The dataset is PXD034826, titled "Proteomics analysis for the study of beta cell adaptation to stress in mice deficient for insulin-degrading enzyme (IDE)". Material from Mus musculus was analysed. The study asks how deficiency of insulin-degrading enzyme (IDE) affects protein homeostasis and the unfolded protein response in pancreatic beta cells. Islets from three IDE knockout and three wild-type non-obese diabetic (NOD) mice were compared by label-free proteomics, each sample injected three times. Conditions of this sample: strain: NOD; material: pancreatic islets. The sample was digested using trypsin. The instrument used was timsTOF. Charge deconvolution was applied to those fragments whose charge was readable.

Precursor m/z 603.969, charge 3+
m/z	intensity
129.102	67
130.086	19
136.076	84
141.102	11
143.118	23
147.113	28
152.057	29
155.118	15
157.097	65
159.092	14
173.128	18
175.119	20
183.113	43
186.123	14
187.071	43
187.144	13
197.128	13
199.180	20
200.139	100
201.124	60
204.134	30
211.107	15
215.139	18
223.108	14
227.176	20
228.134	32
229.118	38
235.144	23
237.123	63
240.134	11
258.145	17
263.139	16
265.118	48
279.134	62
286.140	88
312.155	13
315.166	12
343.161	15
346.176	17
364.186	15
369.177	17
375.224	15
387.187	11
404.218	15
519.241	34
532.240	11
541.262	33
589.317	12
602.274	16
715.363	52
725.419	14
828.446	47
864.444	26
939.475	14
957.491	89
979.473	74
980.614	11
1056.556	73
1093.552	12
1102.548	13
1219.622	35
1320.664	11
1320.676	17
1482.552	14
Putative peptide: (cam)-VGEVTYVELLMDAEGK, very low, 25%; VGEVTYVELLM(cam)DAEGK, very low, 5%
Measured neutral mass: 1808.885 Da
Explained peaks, assuming the first: a1 = 129.102 | y1-NH3 = 130.086 | imm Y = 136.076 | y1 = 147.113 | b1 = 157.097 | a2 = 186.123 | y2 = 204.134 | GEV internal = 286.140 | a3 = 315.166 | b3 = 343.161 | VTY-H2O internal = 346.176 | VTY internal = 364.186 | y4-NH3 = 387.187 | y4 = 404.218 | y5 = 519.241